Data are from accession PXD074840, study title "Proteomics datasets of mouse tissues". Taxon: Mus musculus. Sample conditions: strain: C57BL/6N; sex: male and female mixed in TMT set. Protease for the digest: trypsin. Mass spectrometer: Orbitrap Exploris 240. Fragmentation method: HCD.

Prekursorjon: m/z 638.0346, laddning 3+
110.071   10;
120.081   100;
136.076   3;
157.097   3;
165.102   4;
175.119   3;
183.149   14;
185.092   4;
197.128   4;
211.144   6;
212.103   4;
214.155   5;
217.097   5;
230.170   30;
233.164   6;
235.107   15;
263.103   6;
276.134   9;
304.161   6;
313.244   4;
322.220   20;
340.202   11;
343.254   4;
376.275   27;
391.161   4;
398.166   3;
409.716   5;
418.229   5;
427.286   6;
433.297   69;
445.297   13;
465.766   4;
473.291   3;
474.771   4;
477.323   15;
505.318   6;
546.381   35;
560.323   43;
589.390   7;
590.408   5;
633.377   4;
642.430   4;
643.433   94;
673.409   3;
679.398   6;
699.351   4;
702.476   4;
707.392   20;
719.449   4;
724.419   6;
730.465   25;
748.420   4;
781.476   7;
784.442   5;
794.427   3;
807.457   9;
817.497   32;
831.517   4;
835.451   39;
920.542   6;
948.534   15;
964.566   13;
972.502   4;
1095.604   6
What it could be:
1. SK[TMT6plex]DFQLFSSPLGK[TMT6plex] | 0.99
Elemental formula: C83[13C]8H144N18[15N]2O24
Calculated mass: 1911.0871 Da
Mass error: -2.7 ppm
Matched intensity: 82%
Protein match: Serotransferrin (Tf, Q921I1)
Residues: 298-310
Order not fixed by the main ion series: S1-K2
Assignments: y1 at 376.275 | y2 at 433.297 | y3 at 546.381 | y4 at 643.433 | y4^2 at 322.220 | y5 at 730.465 | y6 at 817.497 | y7 at 964.566 | b2 at 445.297 | b3 at 560.323 | b4 at 707.392 | b5 at 835.451 | b5^2 at 418.229 | b6 at 948.534 | b6^2 at 474.771 | b7 at 1095.604 | b2-18 at 427.286 | b5-17^2 at 409.716 | b6-18^2 at 465.766 | a4 at 679.398 | a5 at 807.457 | a6 at 920.542 | internal SP-28 at 157.097 | internal PL-28 at 183.149 | internal SP at 185.092 | internal PL at 211.144 | internal FS-18 at 217.097 | internal FS at 235.107 | internal DF at 263.103 | internal FQ at 276.134 | internal DFQ at 391.161 | internal K[TMT6plex]D at 473.291 | internal K[TMT6plex]DFQ at 748.420 | imm(F) at 120.081 | whole tag at 230.170